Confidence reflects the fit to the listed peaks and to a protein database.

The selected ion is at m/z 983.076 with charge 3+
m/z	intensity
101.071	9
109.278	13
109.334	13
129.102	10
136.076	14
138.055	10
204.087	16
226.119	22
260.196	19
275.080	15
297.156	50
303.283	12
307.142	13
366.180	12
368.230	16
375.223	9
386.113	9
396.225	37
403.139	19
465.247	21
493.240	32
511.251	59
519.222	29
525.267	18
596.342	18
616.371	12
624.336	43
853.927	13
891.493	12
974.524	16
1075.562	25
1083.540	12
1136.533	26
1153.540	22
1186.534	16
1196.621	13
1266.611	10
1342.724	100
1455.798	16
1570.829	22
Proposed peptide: C(+57.02)NQMFTEGEEMYLQGSTVWHPDC(+57.02)K (confidence 0.60)
Neutral mass: 2946.206 Da
Ions assigned: 101.07 imm(Q); 129.10 y1-H2O; 136.08 imm(Y); 275.08 b2; 307.14 y2; 386.11 b3-NH3; 403.14 b3; 519.22 y4; 1186.53 y10

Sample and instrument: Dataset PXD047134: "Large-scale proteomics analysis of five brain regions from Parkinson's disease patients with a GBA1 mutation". The origin of the sample is Homo sapiens. Sample conditions: material: brain tissue; clinical group: idiopathic Parkinson's disease. Peptides were produced with trypsin as the protease. Mass spectrometer Q Exactive HF, fragmentation HCD.